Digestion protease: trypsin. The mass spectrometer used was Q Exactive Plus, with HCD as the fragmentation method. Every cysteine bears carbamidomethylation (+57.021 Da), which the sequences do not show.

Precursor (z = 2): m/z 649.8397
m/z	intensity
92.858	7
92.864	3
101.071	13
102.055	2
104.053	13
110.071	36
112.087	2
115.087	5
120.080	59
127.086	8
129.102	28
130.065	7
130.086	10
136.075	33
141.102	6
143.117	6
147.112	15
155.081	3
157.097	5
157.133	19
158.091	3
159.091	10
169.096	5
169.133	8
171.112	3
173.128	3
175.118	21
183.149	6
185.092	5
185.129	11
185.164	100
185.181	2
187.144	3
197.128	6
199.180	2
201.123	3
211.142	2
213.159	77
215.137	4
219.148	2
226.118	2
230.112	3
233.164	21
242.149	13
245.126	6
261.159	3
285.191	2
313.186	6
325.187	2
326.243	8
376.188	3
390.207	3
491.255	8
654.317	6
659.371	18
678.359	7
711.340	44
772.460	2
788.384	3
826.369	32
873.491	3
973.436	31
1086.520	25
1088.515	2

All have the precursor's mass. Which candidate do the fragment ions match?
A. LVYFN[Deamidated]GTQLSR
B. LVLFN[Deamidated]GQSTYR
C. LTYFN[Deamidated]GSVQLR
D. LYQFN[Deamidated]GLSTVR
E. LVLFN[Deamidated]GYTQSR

E (LVLFN[Deamidated]GYTQSR).

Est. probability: 0.99
Identified fragments:
m/z 101.071: immonium Q
m/z 112.087: immonium R-17
m/z 120.080: immonium F
m/z 136.075: immonium Y
m/z 158.091: y1-17
m/z 175.118: y1
m/z 185.164: a2
m/z 213.159: b2
m/z 230.112: int(TQ)
m/z 233.164: int(LF-28)
m/z 245.126: y2-17
m/z 261.159: int(LF)
m/z 326.243: b3
m/z 376.188: int(LFN[Deamidated])
m/z 390.207: y3
m/z 491.255: y4
m/z 654.317: y5
m/z 711.340: y6
m/z 826.369: y7
m/z 973.436: y8
m/z 1086.520: y9